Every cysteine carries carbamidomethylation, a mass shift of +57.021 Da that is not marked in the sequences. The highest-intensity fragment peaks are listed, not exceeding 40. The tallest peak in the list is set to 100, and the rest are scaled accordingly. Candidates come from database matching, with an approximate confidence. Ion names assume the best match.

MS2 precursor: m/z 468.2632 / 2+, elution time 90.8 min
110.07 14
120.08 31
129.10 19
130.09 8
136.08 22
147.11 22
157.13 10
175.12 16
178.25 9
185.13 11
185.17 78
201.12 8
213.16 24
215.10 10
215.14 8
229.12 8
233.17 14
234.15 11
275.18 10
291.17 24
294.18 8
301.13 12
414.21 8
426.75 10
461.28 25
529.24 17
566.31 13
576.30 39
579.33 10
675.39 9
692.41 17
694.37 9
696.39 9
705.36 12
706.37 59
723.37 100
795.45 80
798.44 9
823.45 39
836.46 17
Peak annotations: y1 (147.11), y2 (234.15), y3 (291.17), y5 (461.28), y6 (576.30), y7 (723.37), y8 (836.46), b2 (213.16), y1-H2O (129.10), y1-NH3 (130.09), y7-H2O (705.36), a2 (185.17), imm(F) (120.08)
Assignment: VLFN[+0.9840]GIGSK (confidence 0.99)
Theoretical neutral mass: 934.5124 Da
Bonds covered: 7 of 8
Observed mass: 934.512 Da
Stretches of unproven order: G5-I6

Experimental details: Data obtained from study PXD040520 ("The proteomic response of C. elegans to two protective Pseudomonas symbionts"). The specimen is from Caenorhabditis elegans. Conditions of this sample: material: whole body; genotype: wild type; treatment: Escherichia coli OP50 (control); time: 12 h post L4 (young adult); medium: peptone-free medium plates. Cleavage enzyme: trypsin. MS instrument: Orbitrap Fusion Lumos | fragmentation: HCD.